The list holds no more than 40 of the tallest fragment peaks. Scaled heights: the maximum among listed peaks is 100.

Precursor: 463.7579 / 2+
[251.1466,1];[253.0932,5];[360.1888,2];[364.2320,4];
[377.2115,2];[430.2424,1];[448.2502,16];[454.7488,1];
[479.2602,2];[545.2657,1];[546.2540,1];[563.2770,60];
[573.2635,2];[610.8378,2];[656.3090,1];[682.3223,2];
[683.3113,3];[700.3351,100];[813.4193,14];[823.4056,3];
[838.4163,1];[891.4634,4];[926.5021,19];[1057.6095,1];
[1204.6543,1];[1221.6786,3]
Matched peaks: y5 = 700.34, y4 = 563.28, p = 926.50, y6 = 813.42, b3 = 364.23, y5-NH3 = 683.31, y4-NH3 = 546.25, p-H2O²⁺ = 454.75, b4²⁺ = 251.15, y4-H2O = 545.27
Hits:
1) LIHHHNR, probability 80%

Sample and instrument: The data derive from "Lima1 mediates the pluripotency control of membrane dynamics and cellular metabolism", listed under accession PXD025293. Organism of origin: Mus musculus. Conditions of this sample: treatment: proximity-dependent biotinylation of Lima1 interactors; extract: anti-biotin antibody enrichment of biotinylated peptides. The digestion used trypsin. The spectra were recorded on timsTOF Pro. Fragment m/z values are singly charged equivalents where a charge could be assigned, and as recorded otherwise.